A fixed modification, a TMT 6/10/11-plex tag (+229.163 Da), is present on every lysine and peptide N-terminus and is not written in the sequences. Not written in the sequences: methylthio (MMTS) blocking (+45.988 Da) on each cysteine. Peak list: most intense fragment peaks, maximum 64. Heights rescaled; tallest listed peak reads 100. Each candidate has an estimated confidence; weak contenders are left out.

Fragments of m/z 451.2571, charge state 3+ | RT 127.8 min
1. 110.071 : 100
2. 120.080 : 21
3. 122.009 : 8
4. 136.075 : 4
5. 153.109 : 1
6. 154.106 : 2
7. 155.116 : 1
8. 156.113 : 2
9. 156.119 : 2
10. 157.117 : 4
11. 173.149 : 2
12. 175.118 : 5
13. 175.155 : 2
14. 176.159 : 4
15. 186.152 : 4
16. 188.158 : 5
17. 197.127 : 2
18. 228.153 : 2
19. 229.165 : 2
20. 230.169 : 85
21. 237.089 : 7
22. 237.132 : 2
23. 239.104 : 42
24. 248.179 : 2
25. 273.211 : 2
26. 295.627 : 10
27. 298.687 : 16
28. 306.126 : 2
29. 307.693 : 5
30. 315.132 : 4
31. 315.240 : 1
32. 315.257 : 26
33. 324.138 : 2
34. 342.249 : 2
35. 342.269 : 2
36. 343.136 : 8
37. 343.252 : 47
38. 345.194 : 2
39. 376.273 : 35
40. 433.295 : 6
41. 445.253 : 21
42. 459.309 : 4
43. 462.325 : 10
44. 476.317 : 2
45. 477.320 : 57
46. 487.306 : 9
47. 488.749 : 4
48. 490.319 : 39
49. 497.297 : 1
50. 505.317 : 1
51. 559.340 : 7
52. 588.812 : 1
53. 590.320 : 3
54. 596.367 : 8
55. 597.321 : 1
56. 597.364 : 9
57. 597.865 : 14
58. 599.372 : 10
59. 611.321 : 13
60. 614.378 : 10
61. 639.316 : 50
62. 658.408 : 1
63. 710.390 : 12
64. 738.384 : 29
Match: LFCVHTK - high
Formula: C56[13C]8H104N12[15N]2O13S2; Theoretical neutral mass: 1350.7558 Da; Precursor mass error: -4.7 ppm; Matched intensity: 74%; Bonds covered: 6 of 6; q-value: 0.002; Residues whose order the peaks leave open: none
Annotated peaks: 110.071 [H immonium]; 120.080 [F immonium]; 230.169 [whole tag]; 237.132 [int(VH)]; 298.687 [y3-H2O++]; 307.693 [y3++]; 315.257 [a1]; 343.252 [b1]; 376.273 [y1]; 445.253 [parent-H2O+++]; 459.309 [y2-H2O]; 462.325 [a2]; 477.320 [y2]; 488.749 [b6++]; 490.319 [b2]; 596.367 [y3-H2O]; 611.321 [a3]; 614.378 [y3]; 639.316 [b3]; 710.390 [a4]; 738.384 [b4]

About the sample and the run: The study's record names Mus musculus and Rattus norvegicus. Proteolysis was carried out with trypsin. The experiment used Q Exactive HF as its mass spectrometer.